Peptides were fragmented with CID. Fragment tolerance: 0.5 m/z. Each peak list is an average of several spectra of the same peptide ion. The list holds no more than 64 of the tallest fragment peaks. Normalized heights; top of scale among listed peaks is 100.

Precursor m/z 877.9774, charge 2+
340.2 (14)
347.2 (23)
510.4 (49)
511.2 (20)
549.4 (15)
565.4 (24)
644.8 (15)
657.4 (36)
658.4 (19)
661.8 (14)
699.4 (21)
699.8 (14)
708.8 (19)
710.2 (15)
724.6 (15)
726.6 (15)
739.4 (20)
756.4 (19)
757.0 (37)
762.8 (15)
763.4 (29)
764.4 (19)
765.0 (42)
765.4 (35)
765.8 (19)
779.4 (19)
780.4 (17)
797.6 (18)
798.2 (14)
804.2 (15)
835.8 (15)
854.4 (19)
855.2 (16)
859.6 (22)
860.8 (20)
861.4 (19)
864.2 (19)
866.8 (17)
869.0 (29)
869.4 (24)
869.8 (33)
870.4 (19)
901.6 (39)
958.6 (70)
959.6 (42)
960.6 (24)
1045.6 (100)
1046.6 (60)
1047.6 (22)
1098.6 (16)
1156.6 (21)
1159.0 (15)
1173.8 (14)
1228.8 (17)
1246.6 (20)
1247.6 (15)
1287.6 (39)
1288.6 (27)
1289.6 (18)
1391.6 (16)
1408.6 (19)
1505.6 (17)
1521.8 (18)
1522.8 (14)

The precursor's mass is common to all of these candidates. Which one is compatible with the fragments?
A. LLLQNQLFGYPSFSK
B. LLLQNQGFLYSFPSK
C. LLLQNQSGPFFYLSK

Answer: C
Count of matched b and y ions: 10 for A, 10 for B and 19 for C.

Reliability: 0.99
Ion assignments:
347.2: y3
510.4: y4
657.4: y5
901.6: y7
958.6: y8
1045.6: y9
1173.8: y10
1287.6: y11
765.0: y13(2+)
340.2: b3
797.6: b7
854.4: b8
1098.6: b10
1408.6: b12
1521.8: b13
1156.6: y10-NH3
565.4: b5-NH3
779.4: b7-H2O
1228.8: b11-NH3
869.0: precursor-H2O(2+)
511.2: y4 iso1
658.4: y5 iso1
959.6: y8 iso1
1046.6: y9 iso1
1288.6: y11 iso1
1522.8: b13 iso1